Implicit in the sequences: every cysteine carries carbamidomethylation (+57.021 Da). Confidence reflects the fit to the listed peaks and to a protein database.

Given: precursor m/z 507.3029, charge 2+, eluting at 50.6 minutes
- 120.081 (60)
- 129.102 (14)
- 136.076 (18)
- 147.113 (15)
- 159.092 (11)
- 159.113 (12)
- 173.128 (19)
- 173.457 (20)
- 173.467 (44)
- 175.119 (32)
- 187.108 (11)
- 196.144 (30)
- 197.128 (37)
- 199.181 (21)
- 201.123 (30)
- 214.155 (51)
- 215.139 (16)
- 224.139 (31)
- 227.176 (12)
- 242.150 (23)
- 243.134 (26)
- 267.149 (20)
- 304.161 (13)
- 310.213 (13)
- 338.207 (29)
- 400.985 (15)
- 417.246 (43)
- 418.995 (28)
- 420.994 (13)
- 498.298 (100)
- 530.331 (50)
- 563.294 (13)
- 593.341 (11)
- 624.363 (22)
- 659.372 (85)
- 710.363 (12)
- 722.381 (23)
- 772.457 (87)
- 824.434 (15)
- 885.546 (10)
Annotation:
- y1 +R, 175.119
- y2 +E, 304.161
- y3 +I, 417.246
- y4 +L, 530.331
- y5 +E, 659.372
- y6 +I, 772.457
- y7 +L, 885.546
- b2 +QL, 242.150
- b2-H2O, 224.139
- b3-NH3, 338.207
- a2, 214.155
- prec-H2O++, 498.298
- LI-CO internal, 199.181
- IE-CO internal, 215.139
- LI internal, 227.176
- IE internal, 243.134
Leading candidate: QLIELIER
Probability correct: 0.95
Elemental formula: C45H80N12O14
Calculated monoisotopic mass: 1012.5917 Da
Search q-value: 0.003
Neutral mass: 1012.591 Da

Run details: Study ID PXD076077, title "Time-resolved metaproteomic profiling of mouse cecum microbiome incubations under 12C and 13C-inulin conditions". For digestion, trypsin was used. MS instrument: Orbitrap Fusion | fragmentation: HCD.